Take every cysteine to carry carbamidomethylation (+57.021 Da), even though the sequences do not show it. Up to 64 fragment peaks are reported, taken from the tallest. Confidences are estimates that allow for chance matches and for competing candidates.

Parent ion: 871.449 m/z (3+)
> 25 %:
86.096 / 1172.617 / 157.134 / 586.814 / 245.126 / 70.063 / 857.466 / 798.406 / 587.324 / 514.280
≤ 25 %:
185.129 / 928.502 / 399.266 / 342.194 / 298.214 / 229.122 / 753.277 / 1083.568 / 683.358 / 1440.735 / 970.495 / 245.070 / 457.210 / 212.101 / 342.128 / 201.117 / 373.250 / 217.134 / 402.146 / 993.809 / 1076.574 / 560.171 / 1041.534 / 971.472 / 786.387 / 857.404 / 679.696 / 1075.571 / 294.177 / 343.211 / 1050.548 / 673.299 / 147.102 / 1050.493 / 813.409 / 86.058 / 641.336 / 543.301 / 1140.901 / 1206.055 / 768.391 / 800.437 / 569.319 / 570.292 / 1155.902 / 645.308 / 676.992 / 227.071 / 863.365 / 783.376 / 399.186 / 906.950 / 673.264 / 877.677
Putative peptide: ALLTDPDMLLLDEPFAGVNPTLEK
Certainty: highly likely
Next best: none in contention
Chemical formula: C118H190N26O38S
Explained intensity: 65%
Bond coverage: 13 of 23
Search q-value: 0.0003
Protein: Probable branched-chain amino acid transport ATP-binding protein LivG (livG, I3R8C6)
Residues: 199-222
Marked peaks:
- y(5)^2, 294.18
- y(7), 800.44
- y(8), 857.47
- y(9), 928.50
- y(10), 1075.57
- y(11), 1172.62
- y(11)^2, 586.81
- b(2), 185.13
- b(3), 298.21
- b(4), 399.27
- b(5), 514.28
- b(8), 857.40
- b(9), 970.50
- b(10), 1083.57
- b(13), 1440.74
- y(5)-H2O, 569.32
- y(6)-H2O, 683.36
- y(6)-H2O^2, 342.19
- y(15)-NH3^2, 813.41
- y(19)-NH3^2, 1041.53
- a(2), 157.13
- int(NP), 212.10
- int(PF-CO), 217.13
- int(PF), 245.13
- int(DEP), 342.13
- int(PDML), 457.21
- int(PDMLL), 570.29
- P immonium, 70.06
- L/I immonium, 86.10
- y(10) M+1, 1076.57

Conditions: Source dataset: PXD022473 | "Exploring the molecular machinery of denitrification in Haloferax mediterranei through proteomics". Sample source (organism): Haloferax mediterranei ATCC 33500. Recorded for this sample: strain: R-4 (ATCC 33500); material: membrane fraction (detergent micelles); genotype: wild type; treatment: anaerobic with 50 mM nitrate (denitrifying); time: 6 days anaerobic incubation; medium: 20% salt water with 0.5% yeast extract; extract: Triton X-100 solubilised membrane proteins; method: reversed-phase peptide LC, positive ESI QTOF, Auto MS/MS. For digestion, trypsin was used. Fragmentation: CID.